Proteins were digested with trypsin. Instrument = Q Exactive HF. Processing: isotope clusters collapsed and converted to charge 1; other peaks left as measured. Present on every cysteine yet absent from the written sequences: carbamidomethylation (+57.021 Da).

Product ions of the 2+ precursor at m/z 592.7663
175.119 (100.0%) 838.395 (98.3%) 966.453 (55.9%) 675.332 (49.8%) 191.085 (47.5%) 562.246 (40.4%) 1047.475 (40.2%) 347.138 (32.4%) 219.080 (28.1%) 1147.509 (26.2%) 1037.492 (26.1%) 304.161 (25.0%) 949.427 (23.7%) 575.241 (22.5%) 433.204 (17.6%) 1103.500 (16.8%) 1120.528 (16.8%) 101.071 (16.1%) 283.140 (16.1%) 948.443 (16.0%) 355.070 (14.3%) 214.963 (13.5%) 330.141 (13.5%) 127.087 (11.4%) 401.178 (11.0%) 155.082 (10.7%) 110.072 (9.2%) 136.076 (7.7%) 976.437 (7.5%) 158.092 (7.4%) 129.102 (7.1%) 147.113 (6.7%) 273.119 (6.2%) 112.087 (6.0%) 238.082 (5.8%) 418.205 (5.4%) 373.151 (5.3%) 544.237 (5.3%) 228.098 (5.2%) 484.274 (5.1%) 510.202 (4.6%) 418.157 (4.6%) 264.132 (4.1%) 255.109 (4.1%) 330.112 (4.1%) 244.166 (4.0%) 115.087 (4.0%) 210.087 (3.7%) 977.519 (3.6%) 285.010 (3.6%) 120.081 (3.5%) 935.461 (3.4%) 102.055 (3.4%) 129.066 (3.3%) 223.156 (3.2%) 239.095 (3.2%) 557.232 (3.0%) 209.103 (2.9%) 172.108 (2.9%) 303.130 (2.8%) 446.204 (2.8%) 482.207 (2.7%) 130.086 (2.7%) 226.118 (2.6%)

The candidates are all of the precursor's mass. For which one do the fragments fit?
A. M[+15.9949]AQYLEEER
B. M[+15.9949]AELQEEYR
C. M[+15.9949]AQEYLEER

(A)
The counts of b and y ions that match are 11 for A, 4 for B and 8 for C.

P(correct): 0.99
Fragment ions: y1 +R 175.119; y2 +E 304.161; y3 +E 433.204; y4 +E 562.246; y5 +L 675.332; y6 +Y 838.395; y7 +Q 966.453; y8 +A 1037.492; b2 +M[+15.9949]A 219.080; b3 +Q 347.138; b4 +Y 510.202; y1-NH3 158.092; y4-H2O 544.237; y7-H2O 948.443; y7-NH3 949.427; b2-CH4SO 155.082; b3-CH4SO 283.140; b3-NH3 330.112; b4-CH4SO 446.204; a2 191.085; a4 482.207; immonium Q 101.071; immonium E 102.055; immonium R-NH3 112.087; immonium Y 136.076